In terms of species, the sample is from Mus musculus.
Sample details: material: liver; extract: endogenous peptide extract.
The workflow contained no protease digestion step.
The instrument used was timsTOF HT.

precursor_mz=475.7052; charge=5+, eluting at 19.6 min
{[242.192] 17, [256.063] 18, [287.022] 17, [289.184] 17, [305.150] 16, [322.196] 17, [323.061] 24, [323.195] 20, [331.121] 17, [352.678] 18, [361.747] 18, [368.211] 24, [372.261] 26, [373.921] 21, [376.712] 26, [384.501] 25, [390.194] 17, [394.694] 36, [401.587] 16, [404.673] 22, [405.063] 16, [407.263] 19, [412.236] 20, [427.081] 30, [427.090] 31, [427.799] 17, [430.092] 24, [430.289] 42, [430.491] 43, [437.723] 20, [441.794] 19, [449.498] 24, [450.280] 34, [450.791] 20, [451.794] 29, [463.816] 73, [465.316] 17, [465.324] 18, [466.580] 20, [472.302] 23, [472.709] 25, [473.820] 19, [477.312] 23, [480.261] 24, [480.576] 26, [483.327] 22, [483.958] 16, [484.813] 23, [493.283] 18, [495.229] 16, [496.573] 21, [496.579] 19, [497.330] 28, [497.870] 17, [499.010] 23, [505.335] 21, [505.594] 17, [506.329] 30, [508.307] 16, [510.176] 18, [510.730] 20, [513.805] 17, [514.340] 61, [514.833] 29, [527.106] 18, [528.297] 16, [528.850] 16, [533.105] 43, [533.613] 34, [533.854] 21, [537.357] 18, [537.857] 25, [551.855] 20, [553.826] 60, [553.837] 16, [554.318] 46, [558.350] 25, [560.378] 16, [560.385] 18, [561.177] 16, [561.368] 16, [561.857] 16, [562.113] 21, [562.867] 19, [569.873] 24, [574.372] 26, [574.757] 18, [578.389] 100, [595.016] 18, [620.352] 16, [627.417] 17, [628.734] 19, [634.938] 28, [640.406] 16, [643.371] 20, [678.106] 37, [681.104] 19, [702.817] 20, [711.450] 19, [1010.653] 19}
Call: [+42.0106]-ADPRVRQIKIKTGVVRRLVK
Estimated confidence: tentative
Runners-up: n/a
Peak identities:
  578.389 y10++
  463.816 y8++
  514.340 y9++
  553.826 b9++
  430.491 y18^5 iso2
  430.289 y18^5 iso1
  634.938 y11++
  569.873 y10-NH3++
  430.092 y18^5
  472.302 parent-NH3^5
  505.335 y9-H2O++
  1010.653 y9-NH3